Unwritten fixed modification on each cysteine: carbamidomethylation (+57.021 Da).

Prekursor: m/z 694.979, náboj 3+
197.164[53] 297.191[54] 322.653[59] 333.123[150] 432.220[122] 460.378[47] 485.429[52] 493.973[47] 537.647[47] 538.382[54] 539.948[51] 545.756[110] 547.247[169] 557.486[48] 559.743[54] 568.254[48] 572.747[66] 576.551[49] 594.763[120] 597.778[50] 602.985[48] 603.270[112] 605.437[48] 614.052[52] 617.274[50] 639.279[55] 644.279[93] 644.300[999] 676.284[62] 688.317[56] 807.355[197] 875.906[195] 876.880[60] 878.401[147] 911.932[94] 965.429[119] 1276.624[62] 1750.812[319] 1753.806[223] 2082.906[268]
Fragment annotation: 432.22: y4 | 547.25: y5 +D | 644.30: y6 +P | 322.65: y6++ | 878.40: y8 +AY | 965.43: y9 +S | 1750.81: y16 | 875.91: y16++ | 333.12: b3 +M(+15.99)NA | 603.27: b11++ | 2082.91: precursor | 297.19: internal PAK
Ranked matches:
  M(+15.99)NAPAKPNDYSAYPDAEGR, probability 90%
Theoretical neutral mass: 2081.9113 Da | Bond coverage: 6 of 18 | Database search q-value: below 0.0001 | Protein match: Tryptophan synthase beta chain (trpB, P12290) | Position in protein: 1-19 | Taxon: Caulobacter vibrioides | Order not shown by the fragments: M1-A3, P4-Y10, A12-Y13, A16-R19

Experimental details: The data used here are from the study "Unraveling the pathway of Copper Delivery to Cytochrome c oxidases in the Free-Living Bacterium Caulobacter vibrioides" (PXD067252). The analysed material came from Caulobacter vibrioides NA1000. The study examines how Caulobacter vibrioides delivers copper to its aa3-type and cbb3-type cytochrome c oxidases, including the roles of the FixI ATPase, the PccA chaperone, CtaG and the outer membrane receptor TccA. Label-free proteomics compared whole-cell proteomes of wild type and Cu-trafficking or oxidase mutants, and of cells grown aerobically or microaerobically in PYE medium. Recorded for this sample: strain: NA1000; material: whole cells. The digestion used trypsin. Instrument used: timsTOF Pro.